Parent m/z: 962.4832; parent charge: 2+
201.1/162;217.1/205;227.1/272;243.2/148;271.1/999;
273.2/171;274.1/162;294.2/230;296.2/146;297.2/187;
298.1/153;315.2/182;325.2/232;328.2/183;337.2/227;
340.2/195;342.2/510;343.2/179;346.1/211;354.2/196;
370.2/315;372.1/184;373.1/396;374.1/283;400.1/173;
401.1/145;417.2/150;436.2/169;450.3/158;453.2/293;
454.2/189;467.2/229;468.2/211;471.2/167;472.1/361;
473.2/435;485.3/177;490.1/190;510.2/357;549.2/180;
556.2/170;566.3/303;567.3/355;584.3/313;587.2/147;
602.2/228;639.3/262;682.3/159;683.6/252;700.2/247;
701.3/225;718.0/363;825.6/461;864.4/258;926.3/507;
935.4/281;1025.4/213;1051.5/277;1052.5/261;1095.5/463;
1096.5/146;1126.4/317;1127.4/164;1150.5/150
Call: VGNVTLVDTVTGEESEFK, probability 99%
Formula: C83H134N20O32
Precursor error: +2.4 ppm
Matched intensity: 30%
Cleavages seen: 10 of 17
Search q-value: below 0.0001
Protein match: Thioredoxin reductase (trxB, P80880)
Residues: 214-231
Protein's organism: Bacillus subtilis
Neutral mass: 1922.952 Da
Residues whose order the peaks leave open: V1-N3, V7-D8, T11-E13, S15-E16, F17-K18
Matched peaks: 271.1 b3; 926.3 y8; 510.2 y4; 567.3 b6-NH3; 1126.4 y10; 370.2 b4; 584.3 b6; 566.3 b6-H2O; 453.2 b5-H2O; 639.3 y5; 294.2 y2; 1025.4 y9; 471.2 b5; 1127.4 y10 13C; 243.2 a3

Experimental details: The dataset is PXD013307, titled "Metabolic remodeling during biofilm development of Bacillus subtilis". The sample is from Bacillus subtilis subsp. subtilis NCIB 3610 = ATCC 6051 = DSM 10. Sample conditions: strain: NCIB 3610; material: pellicle biofilm cells; time: 32 h. The protein sample was treated with trypsin for digestion. Precursors were fragmented using HCD. Low-resolution MS/MS; allow 0.5 m/z on fragment masses.